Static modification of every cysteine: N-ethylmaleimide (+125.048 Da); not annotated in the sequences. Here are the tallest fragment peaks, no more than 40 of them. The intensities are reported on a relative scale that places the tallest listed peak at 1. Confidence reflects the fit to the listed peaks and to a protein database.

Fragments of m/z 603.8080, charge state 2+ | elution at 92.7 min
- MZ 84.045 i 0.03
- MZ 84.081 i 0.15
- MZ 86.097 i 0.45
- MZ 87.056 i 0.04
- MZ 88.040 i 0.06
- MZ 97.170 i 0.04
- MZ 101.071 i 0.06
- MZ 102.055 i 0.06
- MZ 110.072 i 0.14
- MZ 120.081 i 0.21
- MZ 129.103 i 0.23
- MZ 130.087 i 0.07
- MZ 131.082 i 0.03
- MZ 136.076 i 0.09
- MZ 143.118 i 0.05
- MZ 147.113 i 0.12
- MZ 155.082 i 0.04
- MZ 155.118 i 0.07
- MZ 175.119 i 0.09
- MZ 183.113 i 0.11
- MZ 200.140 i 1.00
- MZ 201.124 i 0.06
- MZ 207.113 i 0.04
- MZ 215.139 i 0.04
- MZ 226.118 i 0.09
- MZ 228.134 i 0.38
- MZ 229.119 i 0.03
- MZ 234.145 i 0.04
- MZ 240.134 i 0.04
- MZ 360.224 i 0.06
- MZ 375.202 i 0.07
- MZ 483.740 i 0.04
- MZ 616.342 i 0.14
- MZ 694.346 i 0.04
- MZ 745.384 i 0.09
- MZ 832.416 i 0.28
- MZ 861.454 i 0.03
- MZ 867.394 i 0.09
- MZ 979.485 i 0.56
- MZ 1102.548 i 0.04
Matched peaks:
147.113  y1+
360.224  y3+
616.342  y6+
745.384  y7+
832.416  y8+
979.485  y9+
228.134  b2+
375.202  b3+
129.103  y1-H2O+
130.087  y1-NH3+
87.056  a1+
200.140  a2+
84.045  immonium E-H2O
84.081  immonium K-NH3
86.097  immonium L/I
101.071  immonium Q
102.055  immonium E
120.081  immonium F
Proposed peptides: {"NIFSEGAQNVK": "high"}
Monoisotopic mass: 1205.6041 Da
Precursor error: -2.2 ppm
Cleavages seen: 6 of 10

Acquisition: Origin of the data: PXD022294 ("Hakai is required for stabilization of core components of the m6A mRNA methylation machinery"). Species: Drosophila melanogaster. Experimental condition: strain: S2R+; material: cells; genotype: control knockdown (lacZ dsRNA). Proteins were cut into peptides with trypsin. How were the spectra acquired? On Q Exactive Plus, using HCD.